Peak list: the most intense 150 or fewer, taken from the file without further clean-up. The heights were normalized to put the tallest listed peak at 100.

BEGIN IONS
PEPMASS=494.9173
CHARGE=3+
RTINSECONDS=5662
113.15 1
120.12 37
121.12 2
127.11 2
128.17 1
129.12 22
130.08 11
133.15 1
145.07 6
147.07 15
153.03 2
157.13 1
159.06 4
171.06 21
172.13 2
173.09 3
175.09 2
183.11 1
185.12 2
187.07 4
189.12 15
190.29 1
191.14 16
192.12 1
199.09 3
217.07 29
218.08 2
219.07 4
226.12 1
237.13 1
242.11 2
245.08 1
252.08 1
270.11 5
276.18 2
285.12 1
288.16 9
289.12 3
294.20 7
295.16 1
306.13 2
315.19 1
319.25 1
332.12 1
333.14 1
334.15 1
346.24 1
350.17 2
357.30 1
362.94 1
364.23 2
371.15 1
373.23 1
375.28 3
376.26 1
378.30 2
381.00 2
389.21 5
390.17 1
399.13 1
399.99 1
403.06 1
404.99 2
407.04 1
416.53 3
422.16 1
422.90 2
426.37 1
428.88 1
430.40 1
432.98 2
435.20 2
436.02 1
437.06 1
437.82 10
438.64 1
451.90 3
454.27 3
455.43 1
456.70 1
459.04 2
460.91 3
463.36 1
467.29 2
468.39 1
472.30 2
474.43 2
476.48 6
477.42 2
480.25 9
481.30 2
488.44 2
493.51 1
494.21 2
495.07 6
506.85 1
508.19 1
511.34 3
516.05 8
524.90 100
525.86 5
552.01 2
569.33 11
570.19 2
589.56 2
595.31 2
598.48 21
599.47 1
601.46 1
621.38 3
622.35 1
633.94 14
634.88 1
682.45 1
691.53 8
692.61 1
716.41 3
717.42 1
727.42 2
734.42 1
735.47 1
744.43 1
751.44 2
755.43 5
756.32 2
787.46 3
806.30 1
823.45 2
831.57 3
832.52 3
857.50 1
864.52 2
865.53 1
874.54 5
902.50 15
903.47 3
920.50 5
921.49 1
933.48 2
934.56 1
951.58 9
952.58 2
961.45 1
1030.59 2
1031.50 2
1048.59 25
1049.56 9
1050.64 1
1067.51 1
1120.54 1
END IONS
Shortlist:
1) TDAFPSLRDWFK (very strong, 99%)
PTMs: none | Mass error: -0.2 ppm | Matched intensity: 54% | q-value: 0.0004 | Neutral mass: 1481.730 Da | Residues the ladder does not order: R8-D9
Identified fragments: 524.90 (y8++), 120.12 (imm F), 217.07 (b2), 1048.59 (y8), 129.12 (y1-H2O), 598.48 (y9++), 189.12 (a2), 147.07 (y1), 633.94 (y10++), 1049.56 (y8 iso1), 288.16 (b3), 951.58 (y7), 480.25 (y3), 691.53 (y11++), 294.20 (y2), 476.48 (y7++), 270.11 (b3-H2O), 159.06 (imm W), 199.09 (b2-H2O), 481.30 (y3 iso1), 751.44 (y5), 864.52 (y6), 1030.59 (y8-H2O), 952.58 (y7 iso1), 432.98 (y6++), 865.53 (y6 iso1)

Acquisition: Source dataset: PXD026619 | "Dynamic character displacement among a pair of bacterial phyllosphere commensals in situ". The study's record names Rhizobium sp. Leaf68 and Sphingomonas sp. Leaf257. Two leaf commensal bacteria, Sphingomonas Leaf257 and Rhizobium Leaf68, were recovered from Arabidopsis phyllosphere after mono- or co-colonization and their proteomes compared. Growth on agar served as a reference to in planta conditions. The aim was to test whether co-occurrence shifts proteome allocation. Digest: trypsin. Run on Orbitrap Fusion, fragmented with HCD. Fragment m/z values are accurate only to about 0.5.